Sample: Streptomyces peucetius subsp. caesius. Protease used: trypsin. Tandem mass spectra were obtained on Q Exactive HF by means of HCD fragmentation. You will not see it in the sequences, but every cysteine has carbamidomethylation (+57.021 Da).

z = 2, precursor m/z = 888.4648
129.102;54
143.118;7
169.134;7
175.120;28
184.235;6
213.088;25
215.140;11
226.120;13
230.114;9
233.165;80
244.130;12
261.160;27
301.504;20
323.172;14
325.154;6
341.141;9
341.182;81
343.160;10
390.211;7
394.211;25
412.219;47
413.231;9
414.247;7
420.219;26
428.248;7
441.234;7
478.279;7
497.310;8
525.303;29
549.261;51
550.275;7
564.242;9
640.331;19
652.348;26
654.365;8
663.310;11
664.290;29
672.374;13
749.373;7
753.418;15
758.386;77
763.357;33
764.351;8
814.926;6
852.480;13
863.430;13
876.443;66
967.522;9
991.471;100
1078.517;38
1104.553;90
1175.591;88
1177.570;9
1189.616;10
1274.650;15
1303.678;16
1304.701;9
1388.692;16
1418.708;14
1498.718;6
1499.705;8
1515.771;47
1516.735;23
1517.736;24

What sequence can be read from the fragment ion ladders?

Since the precursor at m/z 888.4648 has charge 2+, its neutral mass is 1774.915 Da.

From a start of water plus a proton (19.018), the y ions read from the C-terminal end:
y1 175.120: +156.102 = R
y 420.219: +245.099 = perhaps M + N (order unknown)
y 549.261: +129.042 = E
y 664.290: +115.029 = D
y 763.357: +99.067 = V
y 876.443: +113.086 = L/I
y 991.471: +115.028 = D
y 1104.553: +113.082 = L/I
y 1175.591: +71.038 = A
y 1303.678: +128.087 = K
y 1418.708: +115.030 = D
y 1515.771: +97.063 = P
Last y -> MH+ (whole peptide): 260.15 = perhaps F + L/I (order unknown)

b series from the N-terminal end, starting value H+ (1.007):
b2 261.160: +260.153 = perhaps F + L/I (order unknown)
b 672.374: +411.214 = a stretch of undetermined residues

Result: <260.153>PDKALDLVDE<245.099>R, incomplete where a mass is shown. L stands for leucine or isoleucine, which have the same mass.

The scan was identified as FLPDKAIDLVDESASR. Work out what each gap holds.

260.153: FL, 260.152 by calculation
245.099: SAS, 245.101 by calculation
The whole peptide comes to 1774.910 Da, against 1774.915 measured.

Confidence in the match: very high, 99%
Peak labels: 991.471 = y9, 1104.553 = y10, 1175.591 = y11, 341.182 = int. PDK, 233.165 = a2, 758.386 = y14^2, 876.443 = y8, 549.261 = y5, 1515.771 = y14, 412.219 = int. PDKA, 763.357 = y7, 525.303 = int. PDKAI, 664.290 = y6, 175.120 = y1, 261.160 = b2, 420.219 = y4, 652.348 = y12^2, 213.088 = int. PD, 640.331 = int. PDKAID, 1303.678 = y12, 1418.708 = y13, 672.374 = b6, 244.130 = int. DK, 654.365 = b6-18, 749.373 = b14-17^2, 428.248 = int. DKAI, 814.926 = y15^2